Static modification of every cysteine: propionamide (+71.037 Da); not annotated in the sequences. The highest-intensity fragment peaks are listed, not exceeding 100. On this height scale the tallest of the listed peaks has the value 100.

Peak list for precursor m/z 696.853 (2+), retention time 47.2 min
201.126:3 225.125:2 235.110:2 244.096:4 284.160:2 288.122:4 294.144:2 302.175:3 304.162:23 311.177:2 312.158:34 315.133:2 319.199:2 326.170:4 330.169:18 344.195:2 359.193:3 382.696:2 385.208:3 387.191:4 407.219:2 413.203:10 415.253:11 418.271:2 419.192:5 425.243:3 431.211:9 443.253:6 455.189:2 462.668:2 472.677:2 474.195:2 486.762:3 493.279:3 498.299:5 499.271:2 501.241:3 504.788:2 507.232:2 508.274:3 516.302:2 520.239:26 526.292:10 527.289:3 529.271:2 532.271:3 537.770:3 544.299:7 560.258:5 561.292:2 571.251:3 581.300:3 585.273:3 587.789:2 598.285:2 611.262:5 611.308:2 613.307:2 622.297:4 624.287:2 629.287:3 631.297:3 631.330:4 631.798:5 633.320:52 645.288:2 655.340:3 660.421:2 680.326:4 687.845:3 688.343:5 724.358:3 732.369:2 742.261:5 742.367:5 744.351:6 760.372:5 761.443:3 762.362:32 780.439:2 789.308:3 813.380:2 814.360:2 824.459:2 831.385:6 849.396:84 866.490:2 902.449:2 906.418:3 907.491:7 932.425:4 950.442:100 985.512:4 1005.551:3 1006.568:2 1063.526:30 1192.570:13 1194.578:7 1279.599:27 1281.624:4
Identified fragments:
304.162 → y2
419.192 → y3
520.239 → y4
633.320 → y5
762.362 → y6
849.396 → y7
950.442 → y8
1063.526 → y9
532.271 → y9 2+
1192.570 → y10
1279.599 → y11
201.126 → b2
330.169 → b3
443.253 → b4
544.299 → b5
631.330 → b6
760.372 → b7
744.351 → y6-H2O
831.385 → y7-H2O
932.425 → y8-H2O
587.789 → y10-H2O 2+
631.297 → y11-H2O 2+
312.158 → b3-H2O
425.243 → b4-H2O
526.292 → b5-H2O
742.367 → b7-H2O
302.175 → a3
415.253 → a4
516.302 → a5
687.845 → p-H2O 2+
431.211 → internal SELT
688.343 → p-H2O 2+ isotope
Peptide: ISELTSELTDER
Certainty: 0.99
Lower-ranked matches: none
Molecular formula: C57H97N15O25
Theoretical neutral mass: 1391.6780 Da
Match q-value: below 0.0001
Source protein: Unconventional myosin-XVIIIa (MYO18A, Q92614)
Residues: 1291-1302
Organism: Homo sapiens
Residues the ladder does not order: E11-R12

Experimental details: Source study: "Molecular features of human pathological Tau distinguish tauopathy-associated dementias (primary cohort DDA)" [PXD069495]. Biological source: Homo sapiens. Conditions of this sample: material: cerebral cortex; clinical group: Alzheimer disease; extract: sarkosyl-insoluble fraction. The protease here was trypsin. What were the spectra measured on? timsTOF Pro.